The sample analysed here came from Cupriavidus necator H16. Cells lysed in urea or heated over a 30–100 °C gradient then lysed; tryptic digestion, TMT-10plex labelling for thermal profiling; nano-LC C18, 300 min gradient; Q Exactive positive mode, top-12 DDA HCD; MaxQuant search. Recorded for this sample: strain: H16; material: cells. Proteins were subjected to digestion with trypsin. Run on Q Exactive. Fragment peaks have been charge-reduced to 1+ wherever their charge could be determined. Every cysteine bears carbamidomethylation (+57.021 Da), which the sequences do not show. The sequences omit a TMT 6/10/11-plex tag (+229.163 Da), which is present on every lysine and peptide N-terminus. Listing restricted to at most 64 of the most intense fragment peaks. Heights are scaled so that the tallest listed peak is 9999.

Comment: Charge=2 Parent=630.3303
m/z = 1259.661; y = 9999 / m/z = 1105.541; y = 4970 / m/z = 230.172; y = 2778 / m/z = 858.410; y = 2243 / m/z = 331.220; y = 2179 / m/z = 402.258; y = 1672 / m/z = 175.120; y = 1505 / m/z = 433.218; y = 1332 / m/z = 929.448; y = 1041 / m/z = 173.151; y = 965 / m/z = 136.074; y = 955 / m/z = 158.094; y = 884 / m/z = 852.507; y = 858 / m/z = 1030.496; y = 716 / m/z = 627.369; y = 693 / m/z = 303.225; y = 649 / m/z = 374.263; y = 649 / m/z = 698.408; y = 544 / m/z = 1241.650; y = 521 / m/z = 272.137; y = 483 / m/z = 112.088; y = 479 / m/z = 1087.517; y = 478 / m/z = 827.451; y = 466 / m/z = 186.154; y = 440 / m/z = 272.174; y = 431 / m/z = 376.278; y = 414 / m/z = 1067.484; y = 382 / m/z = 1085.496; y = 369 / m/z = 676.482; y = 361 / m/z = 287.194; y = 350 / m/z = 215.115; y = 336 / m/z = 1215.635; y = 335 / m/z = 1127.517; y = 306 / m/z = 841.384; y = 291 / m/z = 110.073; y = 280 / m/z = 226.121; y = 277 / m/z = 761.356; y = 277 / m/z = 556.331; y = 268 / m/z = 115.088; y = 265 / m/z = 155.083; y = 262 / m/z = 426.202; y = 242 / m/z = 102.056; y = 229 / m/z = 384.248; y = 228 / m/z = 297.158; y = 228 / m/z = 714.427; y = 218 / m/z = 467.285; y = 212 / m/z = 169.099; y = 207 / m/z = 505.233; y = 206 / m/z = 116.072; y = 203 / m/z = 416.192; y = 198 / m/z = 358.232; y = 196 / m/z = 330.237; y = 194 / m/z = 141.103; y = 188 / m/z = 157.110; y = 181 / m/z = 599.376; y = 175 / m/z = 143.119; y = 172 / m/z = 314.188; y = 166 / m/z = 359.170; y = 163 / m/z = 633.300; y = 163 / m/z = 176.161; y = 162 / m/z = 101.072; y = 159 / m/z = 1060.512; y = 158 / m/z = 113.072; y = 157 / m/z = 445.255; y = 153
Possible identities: {"TAPGAAEGSGGR": "99%"}
Error: -0.7 ppm
Measured neutral mass: 1258.646 Da
Specificity: one end was not made by the enzyme
Peak labels: y1 (175.120) | y5 (433.218) | y7 (633.300) | y9 (761.356) | y10 (858.410) | y11 (929.448) | b1 (331.220) | b2 (402.258) | b4 (556.331) | b5 (627.369) | b6 (698.408) | b7 (827.451) | y1-H2O (157.110) | y1-NH3 (158.094) | y2-NH3 (215.115) | y3-NH3 (272.137) | y4-NH3 (359.170) | y5-NH3 (416.192) | y10-NH3 (841.384) | b2-H2O (384.248) | a1 (303.225) | a2 (374.263) | a5 (599.376) | p (1259.661) | internal APG (226.121) | internal APGA (297.158) | internal PGAAE (426.202) | E immonium (102.056) | R-NH3 immonium (112.088) | intact tag (230.172)